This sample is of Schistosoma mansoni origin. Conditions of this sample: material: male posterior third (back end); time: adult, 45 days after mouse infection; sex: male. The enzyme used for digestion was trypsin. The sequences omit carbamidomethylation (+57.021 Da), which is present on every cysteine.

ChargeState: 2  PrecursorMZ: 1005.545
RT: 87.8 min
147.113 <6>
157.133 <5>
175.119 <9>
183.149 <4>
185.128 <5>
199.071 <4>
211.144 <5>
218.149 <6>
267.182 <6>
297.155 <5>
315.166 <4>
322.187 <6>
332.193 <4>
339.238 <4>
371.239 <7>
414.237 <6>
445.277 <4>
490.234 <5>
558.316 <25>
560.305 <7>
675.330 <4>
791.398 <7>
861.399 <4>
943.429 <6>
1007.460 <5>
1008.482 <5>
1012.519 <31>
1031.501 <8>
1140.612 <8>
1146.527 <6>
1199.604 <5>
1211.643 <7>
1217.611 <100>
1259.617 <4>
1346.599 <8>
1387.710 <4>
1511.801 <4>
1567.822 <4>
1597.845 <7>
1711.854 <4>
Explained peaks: 147.113 [y1 +K], 218.149 [y2 +A], 332.193 [y3 +N], 445.277 [y4 +L], 560.305 [y5 +D], 414.237 [b4], 315.166 [y3-NH3], 267.182 [b3-H2O], 339.238 [int PLK]
Rank 1: GKVEPLKLDGLGENDLNAK
Certainty: fairly high, 90%
Competing matches: none in contention
Mods: none
Share of listed intensity explained: 13%
Bonds covered: 6 of 18
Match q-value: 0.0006
Measured neutral mass: 2009.075 Da
Residues the ladder does not order: G1-E4, P5-N14